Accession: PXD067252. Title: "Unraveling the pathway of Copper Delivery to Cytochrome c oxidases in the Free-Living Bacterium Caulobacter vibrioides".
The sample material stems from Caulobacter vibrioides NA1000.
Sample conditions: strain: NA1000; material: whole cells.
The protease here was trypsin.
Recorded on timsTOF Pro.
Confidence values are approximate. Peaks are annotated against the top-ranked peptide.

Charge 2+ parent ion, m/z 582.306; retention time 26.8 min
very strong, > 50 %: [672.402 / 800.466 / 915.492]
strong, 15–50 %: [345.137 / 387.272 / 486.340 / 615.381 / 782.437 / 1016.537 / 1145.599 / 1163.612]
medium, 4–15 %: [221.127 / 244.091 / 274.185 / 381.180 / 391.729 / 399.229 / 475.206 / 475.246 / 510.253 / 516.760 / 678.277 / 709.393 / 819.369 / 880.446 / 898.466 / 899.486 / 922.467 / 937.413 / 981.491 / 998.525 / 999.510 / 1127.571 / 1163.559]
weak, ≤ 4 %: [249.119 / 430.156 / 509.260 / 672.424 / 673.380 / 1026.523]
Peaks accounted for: 274.185 (y2), 387.272 (y3), 486.340 (y4), 615.381 (y5), 672.402 (y6), 800.466 (y7), 915.492 (y8), 1016.537 (y9), 249.119 (b2), 678.277 (b6), 391.729 (y7-H2O 2+), 898.466 (y8-NH3), 998.525 (y9-H2O), 999.510 (y9-NH3), 221.127 (a2), 1163.612 (prec), 244.091 (int(DQ)), 430.156 (int(DQGE))
Candidate: FTDQGEVIVR (firm)
Mods: none | Chemical formula: C51H82N14O17 | Calculated mass: 1162.5982 Da | Cleavages seen: 8 of 9 | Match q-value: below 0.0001 | Taxon: Caulobacter vibrioides